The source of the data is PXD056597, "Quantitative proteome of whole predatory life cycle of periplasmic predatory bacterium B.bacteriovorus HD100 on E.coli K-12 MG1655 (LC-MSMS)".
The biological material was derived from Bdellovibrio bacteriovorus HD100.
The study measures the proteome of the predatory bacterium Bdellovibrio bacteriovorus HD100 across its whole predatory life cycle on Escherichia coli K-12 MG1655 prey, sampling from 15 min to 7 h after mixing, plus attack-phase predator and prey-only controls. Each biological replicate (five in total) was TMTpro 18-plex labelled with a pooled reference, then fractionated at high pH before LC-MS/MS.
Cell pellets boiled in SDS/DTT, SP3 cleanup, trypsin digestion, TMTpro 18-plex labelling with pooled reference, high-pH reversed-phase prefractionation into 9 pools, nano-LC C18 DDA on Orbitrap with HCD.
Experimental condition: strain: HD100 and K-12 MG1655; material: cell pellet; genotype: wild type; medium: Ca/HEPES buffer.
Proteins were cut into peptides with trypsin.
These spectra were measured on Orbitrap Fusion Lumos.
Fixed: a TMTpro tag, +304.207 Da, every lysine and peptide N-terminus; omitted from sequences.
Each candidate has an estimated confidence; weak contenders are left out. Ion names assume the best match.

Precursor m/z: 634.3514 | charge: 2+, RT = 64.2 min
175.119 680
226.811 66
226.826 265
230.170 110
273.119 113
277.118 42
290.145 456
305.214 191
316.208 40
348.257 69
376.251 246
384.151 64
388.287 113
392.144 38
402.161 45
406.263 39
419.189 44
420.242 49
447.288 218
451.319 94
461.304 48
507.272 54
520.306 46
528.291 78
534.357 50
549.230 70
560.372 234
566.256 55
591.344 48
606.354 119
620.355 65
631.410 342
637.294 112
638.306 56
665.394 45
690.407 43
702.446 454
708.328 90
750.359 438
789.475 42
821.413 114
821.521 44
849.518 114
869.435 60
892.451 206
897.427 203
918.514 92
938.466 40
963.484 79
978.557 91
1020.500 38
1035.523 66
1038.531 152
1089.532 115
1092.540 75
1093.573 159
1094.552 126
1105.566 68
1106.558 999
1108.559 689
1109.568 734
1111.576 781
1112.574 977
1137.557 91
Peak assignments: y1 (175.119) | y2-NH3 (273.119) | y2 (290.145) | cleaved tag (305.214) | a1 (348.257) | b1 (376.251) | internal-FED (392.144) | y3-NH3 (402.161) | y3 (419.189) | b2 (447.288) | y4-NH3 (549.230) | b3 (560.372) | y4 (566.256) | b4 (631.410) | y5 (637.294) | b5 (702.446) | y6 (708.328) | y7 (821.413) | a6 (821.521) | b6 (849.518) | y8 (892.451) | b7 (978.557) | b8 (1093.573)
Peptide candidates:
1. AALAAFEDR (99%)
Calculated monoisotopic mass: 1266.6893 Da; Explained intensity: 36%; Bonds covered: 8 of 8; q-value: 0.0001; Protein's organism: Bdellovibrio bacteriovorus; Precursor neutral mass: 1266.688 Da